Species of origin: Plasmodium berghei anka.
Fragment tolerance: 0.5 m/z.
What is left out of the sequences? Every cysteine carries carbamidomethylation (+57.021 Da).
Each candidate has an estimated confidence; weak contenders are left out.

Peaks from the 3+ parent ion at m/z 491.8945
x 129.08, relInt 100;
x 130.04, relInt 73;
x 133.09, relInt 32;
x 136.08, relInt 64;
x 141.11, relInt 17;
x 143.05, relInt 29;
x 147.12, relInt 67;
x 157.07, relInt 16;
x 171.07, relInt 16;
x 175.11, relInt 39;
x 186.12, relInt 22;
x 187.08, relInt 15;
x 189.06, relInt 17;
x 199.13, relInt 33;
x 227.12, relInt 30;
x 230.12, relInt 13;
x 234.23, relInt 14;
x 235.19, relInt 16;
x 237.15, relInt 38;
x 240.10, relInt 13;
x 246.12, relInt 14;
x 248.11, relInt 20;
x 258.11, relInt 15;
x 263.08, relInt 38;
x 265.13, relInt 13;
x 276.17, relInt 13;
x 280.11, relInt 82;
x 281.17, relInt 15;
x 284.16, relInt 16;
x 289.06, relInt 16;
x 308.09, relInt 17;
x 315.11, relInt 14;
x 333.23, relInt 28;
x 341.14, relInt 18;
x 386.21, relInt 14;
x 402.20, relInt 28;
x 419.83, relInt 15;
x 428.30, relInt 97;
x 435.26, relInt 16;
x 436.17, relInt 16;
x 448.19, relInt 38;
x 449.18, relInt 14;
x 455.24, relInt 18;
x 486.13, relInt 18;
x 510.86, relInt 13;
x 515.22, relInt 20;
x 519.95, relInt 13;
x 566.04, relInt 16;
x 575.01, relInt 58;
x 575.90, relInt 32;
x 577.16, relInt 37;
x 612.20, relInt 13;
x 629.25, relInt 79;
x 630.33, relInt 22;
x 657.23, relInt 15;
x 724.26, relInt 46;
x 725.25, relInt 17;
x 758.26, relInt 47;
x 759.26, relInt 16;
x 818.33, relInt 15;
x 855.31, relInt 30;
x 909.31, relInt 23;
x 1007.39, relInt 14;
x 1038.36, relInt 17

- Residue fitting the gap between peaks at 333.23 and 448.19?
  The step is 114.96; aspartate (D) has residue mass 115.03 and matches it.

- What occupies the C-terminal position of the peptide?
  Lysine, i.e. K.

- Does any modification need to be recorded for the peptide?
  Nope.

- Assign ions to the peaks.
  y1 +K 147.12
y2 +V 246.12
y3 +S 333.23
y4 +D 448.19
y5 +E 577.16
y5^2 289.06
y6 +F 724.26
y8 +GK 909.31
y8^2 455.24
y9 +E 1038.36
y9^2 519.95
y11^2 +FQ 657.23
b2 +CF 308.09
y1-H2O 129.08
y3-H2O 315.11
a1 133.09
a2 280.11
precursor-H2O^3 486.13
y6 iso1 725.25

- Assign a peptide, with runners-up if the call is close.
  CFQEGKFEDSVK (99%)

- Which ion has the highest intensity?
  The peak at m/z 129.08 is y1-H2O: the last residue (K), charge 1+ after loss of water.

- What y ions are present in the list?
  y1, y2, y3, y4, y5, y6, y8, y9 and y11.

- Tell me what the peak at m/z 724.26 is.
  The signal at m/z 724.26 corresponds to y6, namely the last 6 residues (FEDSVK), charge 1+.

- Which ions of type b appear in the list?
  b2.